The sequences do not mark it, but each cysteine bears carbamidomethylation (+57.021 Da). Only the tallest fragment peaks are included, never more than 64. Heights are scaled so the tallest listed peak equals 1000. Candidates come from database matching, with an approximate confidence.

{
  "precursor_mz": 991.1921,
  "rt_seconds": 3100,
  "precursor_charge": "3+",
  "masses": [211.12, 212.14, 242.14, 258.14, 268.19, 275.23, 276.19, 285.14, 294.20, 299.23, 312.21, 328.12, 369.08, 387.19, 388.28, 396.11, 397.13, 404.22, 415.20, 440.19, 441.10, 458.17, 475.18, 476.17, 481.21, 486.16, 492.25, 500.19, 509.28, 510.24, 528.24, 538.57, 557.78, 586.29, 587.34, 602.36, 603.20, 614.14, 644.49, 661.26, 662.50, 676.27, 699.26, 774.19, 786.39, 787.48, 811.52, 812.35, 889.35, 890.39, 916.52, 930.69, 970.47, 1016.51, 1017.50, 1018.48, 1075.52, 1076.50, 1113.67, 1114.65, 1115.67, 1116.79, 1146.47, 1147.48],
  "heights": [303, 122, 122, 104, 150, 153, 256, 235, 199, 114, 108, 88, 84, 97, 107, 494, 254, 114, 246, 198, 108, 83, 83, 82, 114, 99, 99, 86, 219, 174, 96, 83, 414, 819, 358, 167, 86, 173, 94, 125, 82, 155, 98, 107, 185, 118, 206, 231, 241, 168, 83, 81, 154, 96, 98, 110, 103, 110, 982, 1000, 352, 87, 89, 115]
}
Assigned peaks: [(258.14, "y2-NH3 or b2-H2O"), (275.23, "y2"), (276.19, "b2"), (388.28, "y3"), (404.22, "b3"), (458.17, "b4-NH3 or y8++"), (475.18, "b4"), (557.78, "y10++"), (586.29, "y5"), (587.34, "y5 iso1"), (602.36, "b11++"), (661.26, "b6"), (699.26, "y6"), (786.39, "y7"), (787.48, "y7 iso1"), (811.52, "y15++"), (889.35, "b8"), (890.39, "b8 iso1"), (1016.51, "y9"), (1075.52, "b9"), (1113.67, "y10"), (1146.47, "b10")]
Sequence: KFQAGELDWAGM[Oxidation]PLGQLPTESLPTLKK (prob. 0.99)
Mods: oxidation on M12
Elemental formula: C135H215N33O40S
Explained intensity: 42%
Cleavages seen: 16 of 26
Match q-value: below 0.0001
Taxon: Bacillus subtilis
Observed mass: 2970.554 Da
Order not shown by the fragments: K1-F2, G5-E6, L7-D8, P13-L17, T19-E20, P23-T24

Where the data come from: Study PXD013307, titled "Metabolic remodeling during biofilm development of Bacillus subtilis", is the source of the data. Organism: Bacillus subtilis subsp. subtilis NCIB 3610 = ATCC 6051 = DSM 10. Recorded for this sample: strain: NCIB 3610; material: pellicle biofilm cells; time: 32 h. The peptides come from proteins digested with trypsin. The fragmentation method was HCD. Fragment m/z values are accurate only to about 0.5.